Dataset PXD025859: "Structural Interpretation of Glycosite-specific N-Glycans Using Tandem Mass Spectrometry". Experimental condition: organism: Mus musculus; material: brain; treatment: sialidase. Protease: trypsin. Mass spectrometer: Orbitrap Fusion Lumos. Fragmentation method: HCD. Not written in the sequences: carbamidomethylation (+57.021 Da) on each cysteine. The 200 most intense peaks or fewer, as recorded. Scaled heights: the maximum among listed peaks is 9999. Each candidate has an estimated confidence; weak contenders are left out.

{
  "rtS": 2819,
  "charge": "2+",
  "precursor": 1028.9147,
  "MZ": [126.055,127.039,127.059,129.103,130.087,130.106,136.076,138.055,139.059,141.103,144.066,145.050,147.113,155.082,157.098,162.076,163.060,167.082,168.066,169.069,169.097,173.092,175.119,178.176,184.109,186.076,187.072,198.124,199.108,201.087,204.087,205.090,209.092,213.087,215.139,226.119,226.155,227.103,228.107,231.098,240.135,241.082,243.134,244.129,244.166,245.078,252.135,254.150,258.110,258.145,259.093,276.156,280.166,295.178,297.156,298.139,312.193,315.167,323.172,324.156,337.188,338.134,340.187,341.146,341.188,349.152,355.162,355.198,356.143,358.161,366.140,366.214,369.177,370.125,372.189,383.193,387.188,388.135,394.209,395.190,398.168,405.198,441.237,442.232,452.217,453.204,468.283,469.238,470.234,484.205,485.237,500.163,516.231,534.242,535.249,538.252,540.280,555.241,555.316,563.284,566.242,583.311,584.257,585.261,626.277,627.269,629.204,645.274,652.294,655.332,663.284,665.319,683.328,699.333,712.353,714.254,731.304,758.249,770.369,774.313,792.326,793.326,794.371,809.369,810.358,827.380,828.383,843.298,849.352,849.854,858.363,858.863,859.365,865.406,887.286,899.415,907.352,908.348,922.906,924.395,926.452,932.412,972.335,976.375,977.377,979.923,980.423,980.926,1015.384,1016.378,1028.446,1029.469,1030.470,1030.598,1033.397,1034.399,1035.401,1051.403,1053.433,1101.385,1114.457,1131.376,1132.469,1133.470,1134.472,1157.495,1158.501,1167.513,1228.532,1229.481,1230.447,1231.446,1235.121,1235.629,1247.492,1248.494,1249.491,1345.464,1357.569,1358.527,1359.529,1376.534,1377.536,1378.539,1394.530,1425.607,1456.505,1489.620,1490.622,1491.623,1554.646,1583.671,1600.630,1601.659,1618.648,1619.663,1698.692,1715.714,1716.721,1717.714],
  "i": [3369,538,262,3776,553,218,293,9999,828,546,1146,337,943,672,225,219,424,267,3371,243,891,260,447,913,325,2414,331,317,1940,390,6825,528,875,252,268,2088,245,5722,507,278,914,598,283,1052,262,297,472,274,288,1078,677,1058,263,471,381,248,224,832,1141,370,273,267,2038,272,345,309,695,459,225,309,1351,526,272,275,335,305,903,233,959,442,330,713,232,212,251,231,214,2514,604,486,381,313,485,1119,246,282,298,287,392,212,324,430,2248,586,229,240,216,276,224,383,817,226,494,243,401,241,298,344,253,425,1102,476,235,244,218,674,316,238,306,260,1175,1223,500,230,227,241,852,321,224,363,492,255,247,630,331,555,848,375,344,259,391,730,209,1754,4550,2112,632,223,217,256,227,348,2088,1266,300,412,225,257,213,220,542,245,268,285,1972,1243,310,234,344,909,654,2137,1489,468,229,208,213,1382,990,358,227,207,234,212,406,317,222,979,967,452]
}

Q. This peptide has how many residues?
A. Length: 17 residues.

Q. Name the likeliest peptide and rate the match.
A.
1) DKPEIEDVGS(ph)DEEEEEK 99%

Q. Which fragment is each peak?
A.
mz,ion
227.103,b2-NH3
1033.397,y9-H3PO4
129.103,y1-H2O
584.257,b11-H3PO4^2
1376.534,b12-H2O
1034.399,y9-H3PO4 13C
226.119,b2-H2O
340.187,PEI internal
1247.492,b11-H2O
1377.536,b12-H2O 13C
1489.620,y13-H3PO4
1248.494,b11-H2O 13C
858.863,y15-H3PO4^2 13C
858.363,y15-H3PO4^2
323.172,b3-H2O
534.242,y4
792.326,y6
258.145,y2-H2O
276.156,y2
244.129,b2
1490.622,y13-H3PO4 13C
1715.714,y15-H3PO4
1716.721,y15-H3PO4 13C
147.113,y1
387.188,y3-H2O
907.352,y7
980.423,parent-H3PO4^2 13C
663.284,y5
405.198,y3
827.380,b7
1035.401,y9-H3PO4 13C2
976.375,y8-H3PO4
979.923,parent-H3PO4^2
130.087,y1-NH3
1230.447,y10
228.107,b2-NH3 13C
859.365,y15-H3PO4^2 13C2
683.328,PEIEDV internal
926.452,b8
516.231,y4-H2O
793.326,y6 13C
1378.539,b12-H2O 13C2
355.198,KPE internal
1717.714,y15-H3PO4 13C2
583.311,b5
774.313,y6-H2O
712.353,b6
555.316,a5
980.926,parent-H3PO4^2 13C2
324.156,b3-NH3
1491.623,y13-H3PO4 13C2
1131.376,y9
341.188,PEI internal 13C
977.377,y8-H3PO4 13C
908.348,y7 13C
828.383,b7 13C
1249.491,b11-H2O 13C2
358.161,IED internal
645.274,y5-H2O
370.125,EEE-H2O internal
337.188,KPE-H2O internal
1167.513,b11-H3PO4
452.217,b4-H2O
535.249,y4 13C
1231.446,y10 13C
809.369,b7-H2O
1345.464,y11
388.135,EEE internal
453.204,b4-NH3
1394.530,b12
1554.646,b14-H3PO4
810.358,b7-NH3
130.106,y1-H2O 13C
468.283,KPEI internal
1456.505,y12-H2O
1425.607,b13-H3PO4

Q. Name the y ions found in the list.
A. y1, y2, y3, y4, y5, y6, y7, y9, y10 and y11.